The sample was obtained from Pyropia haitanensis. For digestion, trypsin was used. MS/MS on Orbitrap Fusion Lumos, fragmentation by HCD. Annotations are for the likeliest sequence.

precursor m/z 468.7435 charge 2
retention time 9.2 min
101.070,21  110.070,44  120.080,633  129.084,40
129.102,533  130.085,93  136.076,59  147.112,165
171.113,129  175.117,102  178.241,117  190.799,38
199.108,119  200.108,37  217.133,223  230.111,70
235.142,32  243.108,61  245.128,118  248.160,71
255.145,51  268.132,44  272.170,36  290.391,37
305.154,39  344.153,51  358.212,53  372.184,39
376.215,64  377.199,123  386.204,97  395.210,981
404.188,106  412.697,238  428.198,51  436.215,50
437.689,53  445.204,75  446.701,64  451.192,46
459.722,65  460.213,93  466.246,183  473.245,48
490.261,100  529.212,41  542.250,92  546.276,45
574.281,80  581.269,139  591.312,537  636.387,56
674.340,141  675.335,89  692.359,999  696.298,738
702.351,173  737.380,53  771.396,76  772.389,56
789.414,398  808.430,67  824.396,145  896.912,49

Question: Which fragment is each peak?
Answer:
y1 +K 147.11
y2 +T 248.16
y3 +Q 376.22
y4 +N 490.26
y5 +T 591.31
y6 +T 692.36
y7 +P 789.41
y7++ 395.21
b2 +FP 245.13
y1-H2O 129.10
y1-NH3 130.09
y3-H2O 358.21
y4-NH3 473.25
y5-NH3 574.28
y6-H2O 674.34
y6-NH3 675.34
y7-H2O 771.40
y7-NH3 772.39
y7-H2O++ 386.20
a2 217.13
PT-CO internal 171.11
PT internal 199.11
QT internal 230.11
NQ internal 243.11
TNQ internal 344.15
TTNQ internal 445.20
imm(Q) 101.07
imm(F) 120.08

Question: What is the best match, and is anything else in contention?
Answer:
1. FPTTNQTK, probability 99%